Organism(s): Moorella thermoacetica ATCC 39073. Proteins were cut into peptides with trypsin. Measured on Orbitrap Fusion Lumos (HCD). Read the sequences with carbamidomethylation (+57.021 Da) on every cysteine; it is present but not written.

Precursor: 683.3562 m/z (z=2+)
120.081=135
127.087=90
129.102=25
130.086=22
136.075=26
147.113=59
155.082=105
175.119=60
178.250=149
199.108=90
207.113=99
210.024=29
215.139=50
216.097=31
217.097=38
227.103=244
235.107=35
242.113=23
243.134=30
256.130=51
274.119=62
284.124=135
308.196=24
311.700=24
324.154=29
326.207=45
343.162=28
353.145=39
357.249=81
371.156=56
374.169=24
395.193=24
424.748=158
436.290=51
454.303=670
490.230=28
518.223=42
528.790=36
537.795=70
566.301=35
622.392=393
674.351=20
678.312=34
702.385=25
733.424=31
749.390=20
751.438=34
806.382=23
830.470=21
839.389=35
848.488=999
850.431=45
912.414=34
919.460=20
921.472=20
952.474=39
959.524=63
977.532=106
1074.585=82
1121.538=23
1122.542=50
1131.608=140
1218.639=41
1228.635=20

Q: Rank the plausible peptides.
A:
1. FSGPEPEPAPPLK (confidence 0.99)

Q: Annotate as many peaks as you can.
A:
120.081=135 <immonium F>
127.087=90 <GP-CO internal>
129.102=25 <y1-H2O>
130.086=22 <y1-NH3>
136.075=26 <?>
147.113=59 <y1>
155.082=105 <GP internal>
175.119=60 <?>
178.250=149 <?>
199.108=90 <PE-CO internal>
207.113=99 <a2>
210.024=29 <?>
215.139=50 <?>
216.097=31 <?>
217.097=38 <b2-H2O>
227.103=244 <PE internal>
235.107=35 <b2>
242.113=23 <SGP internal>
243.134=30 <?>
256.130=51 <?>
274.119=62 <b3-H2O>
284.124=135 <GPE internal>
308.196=24 <PPL internal>
311.700=24 <y6(2+)>
324.154=29 <PEP internal>
326.207=45 <?>
343.162=28 <?>
353.145=39 <?>
357.249=81 <y3>
371.156=56 <SGPE internal>
374.169=24 <?>
395.193=24 <PEPA internal>
424.748=158 <y8(2+)>
436.290=51 <y4-H2O>
454.303=670 <y4>
490.230=28 <a5>
518.223=42 <b5>
528.790=36 <y10-H2O(2+)>
537.795=70 <y10(2+)>
566.301=35 <y11(2+)>
622.392=393 <y6>
674.351=20 <precursor-H2O(2+)>
678.312=34 <?>
702.385=25 <?>
733.424=31 <y7-H2O>
749.390=20 <?>
751.438=34 <y7>
806.382=23 <?>
830.470=21 <y8-H2O>
839.389=35 <?>
848.488=999 <y8>
850.431=45 <?>
912.414=34 <b9>
919.460=20 <?>
921.472=20 <?>
952.474=39 <?>
959.524=63 <y9-H2O>
977.532=106 <y9>
1074.585=82 <y10>
1121.538=23 <?>
1122.542=50 <?>
1131.608=140 <y11>
1218.639=41 <y12>
1228.635=20 <?>

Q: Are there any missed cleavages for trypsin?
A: No site was missed.

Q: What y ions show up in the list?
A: y1, y3, y4, y6, y7, y8, y9, y10, y11 and y12.